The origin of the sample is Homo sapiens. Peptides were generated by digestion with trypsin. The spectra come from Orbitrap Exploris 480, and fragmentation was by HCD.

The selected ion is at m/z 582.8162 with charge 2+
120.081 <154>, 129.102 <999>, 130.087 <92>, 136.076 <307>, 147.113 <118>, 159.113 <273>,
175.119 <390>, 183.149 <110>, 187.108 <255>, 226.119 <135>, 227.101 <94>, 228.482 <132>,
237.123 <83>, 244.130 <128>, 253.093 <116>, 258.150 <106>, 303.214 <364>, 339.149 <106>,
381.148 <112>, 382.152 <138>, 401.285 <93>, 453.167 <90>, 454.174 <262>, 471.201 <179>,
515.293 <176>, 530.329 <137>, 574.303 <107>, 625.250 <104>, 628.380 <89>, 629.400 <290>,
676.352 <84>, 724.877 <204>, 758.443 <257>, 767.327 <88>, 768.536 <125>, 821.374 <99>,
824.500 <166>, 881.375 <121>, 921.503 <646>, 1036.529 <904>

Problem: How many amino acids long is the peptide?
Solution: Residue count: 9.

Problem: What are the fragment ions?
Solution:
175.119: y1 +R
401.285: y3 +LL
530.329: y4 +E
629.400: y5 +V
758.443: y6 +E
921.503: y7 +Y
1036.529: y8 +D
244.130: b2 +KD
226.119: b2-H2O
227.101: b2-NH3
574.303: precursor-NH3^2+
136.076: immonium Y

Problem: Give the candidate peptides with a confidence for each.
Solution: KDYEVELLR, 0.99

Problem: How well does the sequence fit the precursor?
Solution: That is an error of -0.7 ppm, since the calculated m/z is 582.8166.

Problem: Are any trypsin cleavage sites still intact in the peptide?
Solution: missed=1; after K1.

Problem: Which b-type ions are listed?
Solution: b2.

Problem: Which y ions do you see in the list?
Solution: y1, y3, y4, y5, y6, y7 and y8.